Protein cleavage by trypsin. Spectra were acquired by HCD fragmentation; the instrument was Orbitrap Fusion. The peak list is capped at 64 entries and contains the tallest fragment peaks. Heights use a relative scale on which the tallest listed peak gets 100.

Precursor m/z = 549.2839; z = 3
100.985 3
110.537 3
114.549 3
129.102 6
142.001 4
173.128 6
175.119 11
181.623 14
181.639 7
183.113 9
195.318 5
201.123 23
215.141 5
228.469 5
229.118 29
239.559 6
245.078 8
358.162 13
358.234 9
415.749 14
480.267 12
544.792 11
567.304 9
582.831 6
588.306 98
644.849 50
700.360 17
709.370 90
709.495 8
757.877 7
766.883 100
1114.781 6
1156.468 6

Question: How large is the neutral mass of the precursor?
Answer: 1644.830 Da, where the mass equals 3 times (m/z − 1.00728).

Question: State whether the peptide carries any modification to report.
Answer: Nope.

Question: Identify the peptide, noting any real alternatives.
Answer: LDELSEEDRLTVAR
Confidence in the match: 99%

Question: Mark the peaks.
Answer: 175.119 = y1, 201.123 = a2, 215.141 = int. LT, 229.118 = b2, 245.078 = int. DE, 358.162 = b3, 358.234 = y6++, 415.749 = y7++, 480.267 = y8++, 544.792 = y9++, 588.306 = y10++, 644.849 = y11++, 700.360 = y12-H2O++, 709.370 = y12++, 757.877 = y13-H2O++, 766.883 = y13++

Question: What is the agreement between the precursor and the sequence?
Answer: Calculation gives m/z 549.2846, hence an error of -1.2 ppm.

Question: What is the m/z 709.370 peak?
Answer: m/z 709.370 corresponds to y12++, i.e. the last 12 residues (ELSEEDRLTVAR), charge 2+.